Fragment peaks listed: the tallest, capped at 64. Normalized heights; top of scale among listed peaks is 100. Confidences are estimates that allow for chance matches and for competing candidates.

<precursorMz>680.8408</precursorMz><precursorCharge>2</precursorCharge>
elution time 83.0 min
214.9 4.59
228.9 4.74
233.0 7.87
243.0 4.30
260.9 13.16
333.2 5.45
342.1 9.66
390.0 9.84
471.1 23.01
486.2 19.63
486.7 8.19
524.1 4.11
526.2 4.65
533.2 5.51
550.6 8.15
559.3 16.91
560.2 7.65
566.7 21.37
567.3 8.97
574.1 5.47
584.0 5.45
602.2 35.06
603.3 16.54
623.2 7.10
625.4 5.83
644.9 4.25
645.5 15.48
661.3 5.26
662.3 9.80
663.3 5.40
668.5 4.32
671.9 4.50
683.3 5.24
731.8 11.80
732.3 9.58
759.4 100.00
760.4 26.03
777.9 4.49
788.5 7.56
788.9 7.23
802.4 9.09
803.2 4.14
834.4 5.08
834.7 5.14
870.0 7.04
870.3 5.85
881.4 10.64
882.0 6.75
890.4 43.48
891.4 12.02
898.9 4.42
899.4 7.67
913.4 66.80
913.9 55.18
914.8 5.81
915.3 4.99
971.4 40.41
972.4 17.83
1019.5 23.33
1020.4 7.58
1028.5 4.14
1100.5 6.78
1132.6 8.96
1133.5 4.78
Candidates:
#1 DLLEMPESITGR (99%)
Monoisotopic mass: 1359.6704 Da; Matched intensity: 44%; Bond coverage: 8 of 11; Neutral mass: 1359.667 Da; Order not shown by the fragments: D1-L2, T10-R12
Peak assignments:
- y3, 333.2
- b3, 342.1
- b4, 471.1
- y5, 533.2
- y10²⁺, 566.7
- b5, 602.2
- b5 M+1, 603.3
- y6, 662.3
- y6 M+1, 663.3
- parent-H2O²⁺, 671.9
- y7, 759.4
- y7 M+1, 760.4
- y8, 890.4
- y8 M+1, 891.4
- b8, 915.3
- y9, 1019.5
- y9 M+1, 1020.4
- b9, 1028.5
- y10, 1132.6
- y10 M+1, 1133.5

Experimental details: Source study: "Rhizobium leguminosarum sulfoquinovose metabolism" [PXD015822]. Organism of origin: Rhizobium cf. leguminosarum. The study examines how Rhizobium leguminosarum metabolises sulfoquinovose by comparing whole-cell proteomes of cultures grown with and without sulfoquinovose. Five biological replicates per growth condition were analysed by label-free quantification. Sample conditions: material: whole cell lysate; treatment: sulfoquinovose. Digestion enzyme: trypsin. The spectra come from LTQ Orbitrap Elite, and fragmentation was by CID. MS2 resolution: low (0.5 m/z tolerance).